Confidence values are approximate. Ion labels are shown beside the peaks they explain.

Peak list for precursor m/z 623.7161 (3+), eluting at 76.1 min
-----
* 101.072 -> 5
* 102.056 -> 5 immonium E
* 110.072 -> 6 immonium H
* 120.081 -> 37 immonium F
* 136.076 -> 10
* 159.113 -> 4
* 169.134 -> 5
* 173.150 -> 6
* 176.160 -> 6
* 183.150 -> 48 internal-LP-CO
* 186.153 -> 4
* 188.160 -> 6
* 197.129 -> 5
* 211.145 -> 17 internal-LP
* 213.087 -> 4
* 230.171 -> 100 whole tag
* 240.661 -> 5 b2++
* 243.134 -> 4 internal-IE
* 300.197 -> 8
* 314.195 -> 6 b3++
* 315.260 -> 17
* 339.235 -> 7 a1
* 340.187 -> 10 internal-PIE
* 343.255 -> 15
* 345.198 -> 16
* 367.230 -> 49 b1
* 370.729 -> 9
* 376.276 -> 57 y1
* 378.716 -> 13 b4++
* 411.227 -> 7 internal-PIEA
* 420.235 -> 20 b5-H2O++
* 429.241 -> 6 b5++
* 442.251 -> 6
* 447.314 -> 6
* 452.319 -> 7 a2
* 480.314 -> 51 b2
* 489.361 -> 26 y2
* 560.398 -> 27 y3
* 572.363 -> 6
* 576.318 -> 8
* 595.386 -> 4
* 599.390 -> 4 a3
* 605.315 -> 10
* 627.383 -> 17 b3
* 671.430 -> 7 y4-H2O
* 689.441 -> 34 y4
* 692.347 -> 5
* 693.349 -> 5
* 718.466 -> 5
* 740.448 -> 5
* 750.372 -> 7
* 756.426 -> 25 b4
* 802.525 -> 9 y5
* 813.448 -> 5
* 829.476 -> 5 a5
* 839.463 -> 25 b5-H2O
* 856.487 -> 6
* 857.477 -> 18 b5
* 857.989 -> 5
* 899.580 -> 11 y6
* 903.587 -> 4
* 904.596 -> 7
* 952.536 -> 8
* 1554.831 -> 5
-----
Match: (+229.16)-HLFETLPIEALK(+229.16) (confident, 99%)
PTMs: a TMT 6/10/11-plex tag on the N-terminus and a TMT 6/10/11-plex tag on K12; Elemental formula: C83[13C]8H147N17[15N]2O22; Calculated mass: 1868.1177 Da; Precursor error: +4.7 ppm; Intensity explained: 74%; Bond coverage: 11 of 11; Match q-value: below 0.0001; Source protein: Xin actin-binding repeat-containing protein 2 (Xirp2, Q4U4S6); Protein positions: 649-660; Taxon: Mus musculus; Stretches of unproven order: none

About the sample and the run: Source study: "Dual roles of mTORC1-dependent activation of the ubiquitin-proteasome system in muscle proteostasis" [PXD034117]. The sample is from Mus musculus. Peptides were produced with trypsin as the protease. Note that the instrument was Q Exactive HF.